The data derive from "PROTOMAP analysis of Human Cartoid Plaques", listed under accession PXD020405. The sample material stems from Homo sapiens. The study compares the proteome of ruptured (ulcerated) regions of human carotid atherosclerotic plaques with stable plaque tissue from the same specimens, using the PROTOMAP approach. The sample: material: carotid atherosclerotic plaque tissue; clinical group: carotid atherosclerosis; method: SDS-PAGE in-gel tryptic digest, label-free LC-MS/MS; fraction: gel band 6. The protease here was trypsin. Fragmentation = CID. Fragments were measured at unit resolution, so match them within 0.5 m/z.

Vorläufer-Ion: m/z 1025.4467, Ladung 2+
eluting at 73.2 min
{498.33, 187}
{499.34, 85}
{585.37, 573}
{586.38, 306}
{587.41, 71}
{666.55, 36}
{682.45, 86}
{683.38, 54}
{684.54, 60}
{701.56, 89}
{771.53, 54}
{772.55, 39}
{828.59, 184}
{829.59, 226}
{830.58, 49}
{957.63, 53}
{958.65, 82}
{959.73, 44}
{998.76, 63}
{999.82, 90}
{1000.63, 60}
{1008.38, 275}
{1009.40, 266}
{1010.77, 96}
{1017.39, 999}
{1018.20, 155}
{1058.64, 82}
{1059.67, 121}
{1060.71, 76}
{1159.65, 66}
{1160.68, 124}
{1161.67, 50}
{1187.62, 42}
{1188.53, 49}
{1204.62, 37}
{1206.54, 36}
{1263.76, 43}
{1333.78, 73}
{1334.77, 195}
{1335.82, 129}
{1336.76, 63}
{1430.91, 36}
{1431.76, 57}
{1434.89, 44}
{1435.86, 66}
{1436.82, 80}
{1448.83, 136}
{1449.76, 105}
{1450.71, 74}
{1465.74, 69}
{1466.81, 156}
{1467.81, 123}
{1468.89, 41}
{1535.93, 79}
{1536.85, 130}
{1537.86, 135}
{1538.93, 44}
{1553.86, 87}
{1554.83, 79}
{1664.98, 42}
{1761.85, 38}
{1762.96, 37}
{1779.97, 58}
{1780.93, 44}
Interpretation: QEEQTTC[Propionamide]TTEGWSPEPR (75%)
Observed mass: 2048.879 Da
Ion assignments: 585.37 y5, 771.53 y6, 828.59 y7, 957.63 y8, 1058.64 y9, 1159.65 y10, 1333.78 y11, 1465.74 b12, 1204.62 b10-18, 1761.85 b15-17, 498.33 y4 or b4-17, 1017.39 p-17^2, 1762.96 b15-17 iso1